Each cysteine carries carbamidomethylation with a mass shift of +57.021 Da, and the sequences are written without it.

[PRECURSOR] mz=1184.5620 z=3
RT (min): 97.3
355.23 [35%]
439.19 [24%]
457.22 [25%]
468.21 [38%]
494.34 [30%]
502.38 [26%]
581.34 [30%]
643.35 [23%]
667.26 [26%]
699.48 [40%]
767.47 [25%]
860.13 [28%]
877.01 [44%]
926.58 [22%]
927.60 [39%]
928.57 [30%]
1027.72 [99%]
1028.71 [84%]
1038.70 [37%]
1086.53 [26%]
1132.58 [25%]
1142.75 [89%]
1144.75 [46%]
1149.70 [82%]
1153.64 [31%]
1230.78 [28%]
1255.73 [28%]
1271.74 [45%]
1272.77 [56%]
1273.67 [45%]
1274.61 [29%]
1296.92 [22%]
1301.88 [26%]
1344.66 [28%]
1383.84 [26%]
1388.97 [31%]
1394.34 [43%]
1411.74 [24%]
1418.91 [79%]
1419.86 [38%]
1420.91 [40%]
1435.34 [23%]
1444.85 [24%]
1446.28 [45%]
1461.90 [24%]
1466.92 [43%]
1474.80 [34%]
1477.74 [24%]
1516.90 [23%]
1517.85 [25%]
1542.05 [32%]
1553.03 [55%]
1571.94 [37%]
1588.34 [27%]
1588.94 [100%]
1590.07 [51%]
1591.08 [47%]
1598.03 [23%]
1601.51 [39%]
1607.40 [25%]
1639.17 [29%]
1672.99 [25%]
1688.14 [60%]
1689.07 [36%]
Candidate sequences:
1. FQSSAVM(ox)ALQEASEAYLVGLFEDTNLCAIHAK with a sodium ion in place of a proton (+21.982 Da) (unlocalised) [very likely, 90%]
Observed mass: 3550.664 Da
Peak labels: y3 +HAK (355.23), y6 +CAI (699.48), y8 +NL (926.58), y9 +T (1027.72), y10 +D (1142.75), y11 +E (1271.74), y12 +F (1418.91), y14 +GL (1588.94), y15 +V (1688.14), y26(2+) (1466.92), y30(2+) (1639.17), b7 (767.47), b11 (1230.78), b14 +ASE (1517.85), y12 13C (1419.86), y14 13C (1590.07), y15 13C (1689.07)

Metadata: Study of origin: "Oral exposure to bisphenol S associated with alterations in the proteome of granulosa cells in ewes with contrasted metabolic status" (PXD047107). The sample analysed here came from Ovis aries. Conditions of this sample: strain: Ile-de-France; material: granulosa cells from preovulatory follicles; fraction: gel band 4. Digestion of the proteins employed trypsin. Measurements were performed with LTQ Orbitrap Velos as the instrument. Fragment tolerance: 0.5 m/z.